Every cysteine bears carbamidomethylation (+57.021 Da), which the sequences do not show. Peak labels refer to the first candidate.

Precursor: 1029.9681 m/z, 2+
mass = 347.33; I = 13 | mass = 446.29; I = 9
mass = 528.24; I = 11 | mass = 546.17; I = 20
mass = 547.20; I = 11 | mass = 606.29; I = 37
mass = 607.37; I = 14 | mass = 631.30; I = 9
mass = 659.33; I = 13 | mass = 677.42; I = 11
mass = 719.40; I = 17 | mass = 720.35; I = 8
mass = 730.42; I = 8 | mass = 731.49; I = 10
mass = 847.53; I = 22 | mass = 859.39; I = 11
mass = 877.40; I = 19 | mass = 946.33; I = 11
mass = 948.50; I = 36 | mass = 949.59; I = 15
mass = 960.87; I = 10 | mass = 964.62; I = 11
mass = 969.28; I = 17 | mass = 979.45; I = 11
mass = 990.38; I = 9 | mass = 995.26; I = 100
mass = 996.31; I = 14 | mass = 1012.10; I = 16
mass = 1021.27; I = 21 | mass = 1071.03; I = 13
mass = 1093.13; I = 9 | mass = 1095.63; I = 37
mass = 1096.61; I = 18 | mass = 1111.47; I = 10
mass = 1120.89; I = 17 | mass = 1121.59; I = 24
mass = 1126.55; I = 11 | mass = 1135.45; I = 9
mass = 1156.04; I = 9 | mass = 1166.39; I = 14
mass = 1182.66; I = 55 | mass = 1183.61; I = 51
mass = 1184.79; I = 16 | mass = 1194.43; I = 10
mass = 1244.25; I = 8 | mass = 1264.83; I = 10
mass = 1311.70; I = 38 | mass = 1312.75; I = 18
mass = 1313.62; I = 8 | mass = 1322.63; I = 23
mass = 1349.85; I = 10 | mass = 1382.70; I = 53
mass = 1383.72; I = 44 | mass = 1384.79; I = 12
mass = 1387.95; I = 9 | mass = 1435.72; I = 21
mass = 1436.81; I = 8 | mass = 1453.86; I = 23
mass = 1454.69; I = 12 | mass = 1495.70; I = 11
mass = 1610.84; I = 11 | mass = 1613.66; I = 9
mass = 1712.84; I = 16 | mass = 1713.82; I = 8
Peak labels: 347.33: y3 +AEK | 446.29: y4 +V | 606.29: y5 +C | 719.40: y6 +I | 847.53: y7 +Q | 948.50: y8 +T | 1095.63: y9 +F | 1182.66: y10 +S | 1311.70: y11 +E | 1382.70: y12 +A | 1495.70: y13 +I | 1610.84: y14 +D | 677.42: b6 | 877.40: b8 +AE | 1111.47: b10 +SF | 1453.86: b13 +TQI | 1613.66: b14 +C | 1712.84: b15 +V | 546.17: b5-H2O | 659.33: b6-H2O | 730.42: b7-H2O | 859.39: b8-H2O | 1322.63: b12-H2O | 1435.72: b13-H2O | 1021.27: p-H2O^2 | 607.37: y5 13C | 949.59: y8 13C | 1096.61: y9 13C | 1183.61: y10 13C | 1312.75: y11 13C | 1383.72: y12 13C | 1436.81: b13-H2O 13C | 1454.69: b13 13C | 1713.82: b15 13C
Putative peptide: EGFDDIAESFTQICVAEK
ID confidence: confident
Could also be: n/a
Mods: only the fixed ones | Elemental formula: C89H135N21O33S | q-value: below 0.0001 | Source protein: Rubrerythrin family protein (B2M23_00375, A0AAC9QQV6) | Location: 118-135 | Species: Eubacterium limosum | Residues whose order the peaks leave open: E1-D4, A16-K18

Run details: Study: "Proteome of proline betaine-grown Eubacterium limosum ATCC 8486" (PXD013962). The sample was taken from Eubacterium limosum. Sample conditions: strain: ATCC 8486; material: cells; medium: defined medium with 50 mM proline betaine; treatment: growth substrate proline betaine. Proteins were cut into peptides with trypsin. These spectra were measured on Orbitrap Fusion. Fragment tolerance: 0.5 m/z.